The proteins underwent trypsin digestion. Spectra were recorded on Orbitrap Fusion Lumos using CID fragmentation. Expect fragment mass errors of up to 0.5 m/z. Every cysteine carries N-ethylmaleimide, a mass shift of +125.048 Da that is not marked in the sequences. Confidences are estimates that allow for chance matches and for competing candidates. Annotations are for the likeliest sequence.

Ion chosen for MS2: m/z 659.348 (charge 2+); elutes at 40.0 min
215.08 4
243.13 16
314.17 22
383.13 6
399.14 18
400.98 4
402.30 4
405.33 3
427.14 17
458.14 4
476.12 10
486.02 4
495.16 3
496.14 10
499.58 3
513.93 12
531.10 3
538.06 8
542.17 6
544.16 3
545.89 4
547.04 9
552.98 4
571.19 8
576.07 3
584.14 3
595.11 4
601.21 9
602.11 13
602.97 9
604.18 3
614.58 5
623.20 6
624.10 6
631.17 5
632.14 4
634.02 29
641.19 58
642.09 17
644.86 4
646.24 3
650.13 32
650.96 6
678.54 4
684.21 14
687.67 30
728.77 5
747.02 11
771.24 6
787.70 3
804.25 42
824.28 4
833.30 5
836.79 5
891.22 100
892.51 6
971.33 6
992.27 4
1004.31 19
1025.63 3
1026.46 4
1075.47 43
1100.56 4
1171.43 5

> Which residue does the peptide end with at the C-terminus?
K, that is, lysine.

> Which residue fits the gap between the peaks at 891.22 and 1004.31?
That is a gap of 113.09, so it matches leucine or isoleucine (L/I) (residue mass 113.08).

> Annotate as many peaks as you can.
y4 at 476.12; y5 +A at 547.04; y6 +S at 634.02; y7 +L at 747.02; y8 +G at 804.25; y9 +S at 891.22; y10 +L at 1004.31; y11 +A at 1075.47; y11^2 at 538.06; b2 +LE at 243.13; b3 +A at 314.17; b4 +L at 427.14; b5 +S at 513.93; b6 +G at 571.19; b7 +L at 684.21; b8 +S at 771.24; b10 +AE at 971.33; b11 +E at 1100.56; b12 +A at 1171.43; y4-H2O at 458.14; b5-H2O at 496.14; b9-H2O at 824.28; a2 at 215.08; a4 at 399.14; precursor-H2O^2 at 650.13

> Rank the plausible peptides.
LEALSGLSAEEAK (99%)